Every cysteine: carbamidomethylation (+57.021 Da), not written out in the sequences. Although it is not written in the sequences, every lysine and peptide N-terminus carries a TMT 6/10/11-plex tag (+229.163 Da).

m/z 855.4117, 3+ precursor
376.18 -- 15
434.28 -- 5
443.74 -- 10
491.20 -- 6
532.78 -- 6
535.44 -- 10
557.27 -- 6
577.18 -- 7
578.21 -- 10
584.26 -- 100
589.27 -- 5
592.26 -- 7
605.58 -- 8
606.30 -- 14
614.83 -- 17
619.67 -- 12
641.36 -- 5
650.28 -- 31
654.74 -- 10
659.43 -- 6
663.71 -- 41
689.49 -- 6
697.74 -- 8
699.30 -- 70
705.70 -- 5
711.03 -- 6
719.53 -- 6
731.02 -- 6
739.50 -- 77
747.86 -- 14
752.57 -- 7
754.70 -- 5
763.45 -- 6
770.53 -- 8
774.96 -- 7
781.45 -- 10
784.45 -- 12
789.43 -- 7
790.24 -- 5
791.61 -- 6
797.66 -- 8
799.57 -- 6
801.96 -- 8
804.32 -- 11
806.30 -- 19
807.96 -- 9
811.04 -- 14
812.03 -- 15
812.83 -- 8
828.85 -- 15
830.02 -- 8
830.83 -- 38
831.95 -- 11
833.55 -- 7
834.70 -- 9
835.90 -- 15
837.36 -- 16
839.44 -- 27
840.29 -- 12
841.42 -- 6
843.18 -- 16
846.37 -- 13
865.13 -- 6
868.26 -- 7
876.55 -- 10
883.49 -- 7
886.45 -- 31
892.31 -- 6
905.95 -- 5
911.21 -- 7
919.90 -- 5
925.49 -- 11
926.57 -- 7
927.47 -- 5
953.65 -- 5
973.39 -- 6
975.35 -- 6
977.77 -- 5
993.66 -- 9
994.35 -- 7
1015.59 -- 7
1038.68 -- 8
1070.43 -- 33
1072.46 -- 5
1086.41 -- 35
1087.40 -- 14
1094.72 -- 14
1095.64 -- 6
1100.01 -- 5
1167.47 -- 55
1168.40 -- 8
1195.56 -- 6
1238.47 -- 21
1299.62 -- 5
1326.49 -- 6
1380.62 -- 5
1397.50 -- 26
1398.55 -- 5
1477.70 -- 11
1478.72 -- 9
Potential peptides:
1. RLSDS(ph)PVFDAPPSPPDSLSDR, 0.85
2. RLS(ph)DSPVFDAPPSPPDSLSDR, 0.15
Share of listed intensity explained: 48%; From protein: mRNA decay activator protein ZFP36L2 (ZFP36L2, P47974); Protein positions: 436-456; Order not shown by the fragments: R1-F8, P15-D16, S17-L18, S19-D20
Fragment matches (first sequence): 584.26 y11(2+), 699.30 b10(2+), 1167.47 y11, 663.71 b9(2+), 830.83 b13-H2O(2+), 1070.43 y10, 650.28 b10-H3PO4(2+), 886.45 y8, 839.44 b14-H3PO4(2+), 1397.50 b10, 1238.47 y12, 614.83 b9-H3PO4(2+), 606.30 b8(2+), 747.86 b11(2+) or b12-H3PO4(2+), 1094.72 b18(2+), 619.67 y12(2+), 443.74 y8(2+), 1168.40 y11 M+1, 789.43 y7, 577.18 y5, 994.35 b16(2+), 883.49 y17-H3PO4(2+), 973.39 y9, 1195.56 b20(2+), 557.27 b8-H3PO4(2+), 1326.49 b9, 1299.62 b10-H3PO4, 434.28 b6-H3PO4(2+), 1398.55 b10 M+1

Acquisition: This sample is of Homo sapiens origin. Conditions of this sample: material: liver biopsy; clinical group: chronic hepatitis C virus infection; treatment: before and after direct-acting antiviral therapy mixed in TMT plex. The spectra were recorded on Orbitrap Fusion. Fragments were measured at unit resolution, so match them within 0.5 m/z.